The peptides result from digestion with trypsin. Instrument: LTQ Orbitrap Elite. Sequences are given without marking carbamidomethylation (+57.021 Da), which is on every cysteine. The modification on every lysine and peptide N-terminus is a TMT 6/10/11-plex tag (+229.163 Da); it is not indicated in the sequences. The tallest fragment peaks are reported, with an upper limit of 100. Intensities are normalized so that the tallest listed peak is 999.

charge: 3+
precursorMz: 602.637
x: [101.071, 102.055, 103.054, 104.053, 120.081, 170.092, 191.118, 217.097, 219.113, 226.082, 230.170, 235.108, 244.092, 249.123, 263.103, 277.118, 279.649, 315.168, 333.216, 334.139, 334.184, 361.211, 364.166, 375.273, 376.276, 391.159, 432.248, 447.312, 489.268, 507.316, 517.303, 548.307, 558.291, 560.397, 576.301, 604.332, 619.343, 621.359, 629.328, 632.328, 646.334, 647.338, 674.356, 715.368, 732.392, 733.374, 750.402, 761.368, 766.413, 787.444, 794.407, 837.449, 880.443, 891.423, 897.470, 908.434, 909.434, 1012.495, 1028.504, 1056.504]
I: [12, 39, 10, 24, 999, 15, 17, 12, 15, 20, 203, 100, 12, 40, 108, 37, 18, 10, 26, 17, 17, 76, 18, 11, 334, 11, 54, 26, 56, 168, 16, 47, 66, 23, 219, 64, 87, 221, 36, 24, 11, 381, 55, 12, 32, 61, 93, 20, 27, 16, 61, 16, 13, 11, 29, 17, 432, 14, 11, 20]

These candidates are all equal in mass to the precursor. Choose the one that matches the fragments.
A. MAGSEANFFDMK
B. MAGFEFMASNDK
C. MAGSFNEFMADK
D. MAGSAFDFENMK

MAGSAFDFENMK (D). Matched ions (b and y): 6 for A, 4 for B, 5 for C and 14 for D.

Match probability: 0.99
Fragment assignments: 102.055 immonium E; 104.053 immonium M; 120.081 immonium F; 191.118 int AF-28; 219.113 int AF; 226.082 int EN-18; 230.170 cleaved tag; 235.108 int FD-28; 244.092 int EN; 249.123 int FE-28; 263.103 int FD; 277.118 int FE; 333.216 a1; 334.139 int AFD; 361.211 b1; 376.276 y1; 391.159 int FEN; 432.248 b2; 489.268 b3; 507.316 y2; 548.307 a4; 558.291 b4-18; 576.301 b4; 604.332 y3-17; 619.343 a5; 621.359 y3; 629.328 b5-18; 647.338 b5; 732.392 y4-18; 733.374 y4-17; 750.402 y4; 766.413 a6; 794.407 b6; 880.443 y5-17; 891.423 b7-18; 897.470 y5; 909.434 b7; 1012.495 y6; 1028.504 a8; 1056.504 b8